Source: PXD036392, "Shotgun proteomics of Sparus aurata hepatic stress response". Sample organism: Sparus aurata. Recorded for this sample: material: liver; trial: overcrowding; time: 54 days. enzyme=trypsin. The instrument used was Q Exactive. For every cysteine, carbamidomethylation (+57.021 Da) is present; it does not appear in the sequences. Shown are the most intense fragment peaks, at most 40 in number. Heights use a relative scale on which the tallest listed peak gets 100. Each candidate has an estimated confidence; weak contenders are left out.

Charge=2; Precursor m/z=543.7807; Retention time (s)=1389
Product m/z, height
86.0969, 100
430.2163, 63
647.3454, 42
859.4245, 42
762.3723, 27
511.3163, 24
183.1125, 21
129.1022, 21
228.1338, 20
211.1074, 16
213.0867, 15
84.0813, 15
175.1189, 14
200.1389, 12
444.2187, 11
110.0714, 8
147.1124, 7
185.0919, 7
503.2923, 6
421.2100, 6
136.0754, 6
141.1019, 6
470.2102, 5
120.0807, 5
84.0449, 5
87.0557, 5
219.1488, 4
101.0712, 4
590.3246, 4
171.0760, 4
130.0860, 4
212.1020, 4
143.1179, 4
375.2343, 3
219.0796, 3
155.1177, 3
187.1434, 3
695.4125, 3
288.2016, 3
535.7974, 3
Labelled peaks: y1 = 175.12, y2 = 288.20, y3 = 375.23, y4 = 503.29, y5 = 590.32, y6 = 647.35, y7 = 762.37, y8 = 859.42, y8²⁺ = 430.22, b2 = 228.13, y8-H2O²⁺ = 421.21, b2-NH3 = 211.11, a2 = 200.14, internal PD-CO = 185.09, internal NP = 212.10, internal PD = 213.09, imm(Q-NH3) = 84.04, imm(L/I) = 86.10, imm(N) = 87.06, imm(Q) = 101.07
Peptide call: INPDGSQSIR - 99%
Mods: none; Organism: Sparus aurata; Observed mass: 1085.547 Da; Order not shown by the fragments: I1-N2